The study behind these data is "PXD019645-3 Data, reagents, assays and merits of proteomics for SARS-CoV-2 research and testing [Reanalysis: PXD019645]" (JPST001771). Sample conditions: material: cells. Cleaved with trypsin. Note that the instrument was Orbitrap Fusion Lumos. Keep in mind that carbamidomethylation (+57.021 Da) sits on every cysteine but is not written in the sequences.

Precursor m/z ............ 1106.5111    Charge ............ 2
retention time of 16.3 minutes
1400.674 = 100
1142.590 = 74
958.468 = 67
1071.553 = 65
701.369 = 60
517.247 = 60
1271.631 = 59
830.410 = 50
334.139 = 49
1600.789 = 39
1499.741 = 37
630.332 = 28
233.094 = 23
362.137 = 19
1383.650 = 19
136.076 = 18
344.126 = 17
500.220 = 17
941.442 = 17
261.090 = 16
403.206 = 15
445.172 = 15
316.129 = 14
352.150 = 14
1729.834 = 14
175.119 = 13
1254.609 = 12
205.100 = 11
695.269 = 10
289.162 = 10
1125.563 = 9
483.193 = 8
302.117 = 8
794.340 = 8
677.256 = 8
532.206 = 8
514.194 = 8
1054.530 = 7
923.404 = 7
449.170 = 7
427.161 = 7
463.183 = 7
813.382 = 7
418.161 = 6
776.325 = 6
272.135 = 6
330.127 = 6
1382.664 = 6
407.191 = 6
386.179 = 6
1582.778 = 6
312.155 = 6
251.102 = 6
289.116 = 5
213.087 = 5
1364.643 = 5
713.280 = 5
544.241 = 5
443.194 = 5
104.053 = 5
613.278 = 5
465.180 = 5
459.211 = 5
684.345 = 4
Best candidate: YSTMETVEEALQEAINNNR
Reliability: 99%
Lower-ranked matches: none
Modifications: none | Molecular formula: C91H146N26O36S | Calculated monoisotopic mass: 2211.0114 Da | Error: -1.7 ppm | Share of listed intensity explained: 88% | Backbone bonds with an ion: 17 of 18 | Residues whose order the peaks leave open: Y1-S2
Assigned peaks: 104.053 [imm. M], 136.076 [imm. Y], 175.119 [y1+], 233.094 [b2-H2O+], 251.102 [b2+], 261.090 [internal ME], 272.135 [y2-NH3+], 289.162 [y2+], 330.127 [internal EEA], 334.139 [b3-H2O+], 344.126 [internal TME-H2O], 352.150 [b3+], 362.137 [internal TME], 386.179 [y3-NH3+], 403.206 [y3+], 449.170 [internal STME], 459.211 [internal ETVE], 463.183 [internal TMET], 465.180 [b4-H2O+], 483.193 [b4+], 500.220 [y4-NH3+], 517.247 [y4+], 630.332 [y5+], 684.345 [y6-NH3+], 695.269 [b6-H2O+], 701.369 [y6+], 713.280 [b6+], 794.340 [b7-H2O+], 813.382 [y7-NH3+], 830.410 [y7+], 941.442 [y8-NH3+], 958.468 [y8+], 1054.530 [y9-NH3+], 1071.553 [y9+], 1125.563 [y10-NH3+], 1142.590 [y10+], 1254.609 [y11-NH3+], 1271.631 [y11+], 1382.664 [y12-H2O+], 1383.650 [y12-NH3+], 1400.674 [y12+], 1499.741 [y13+], 1582.778 [y14-H2O+], 1600.789 [y14+], 1729.834 [y15+]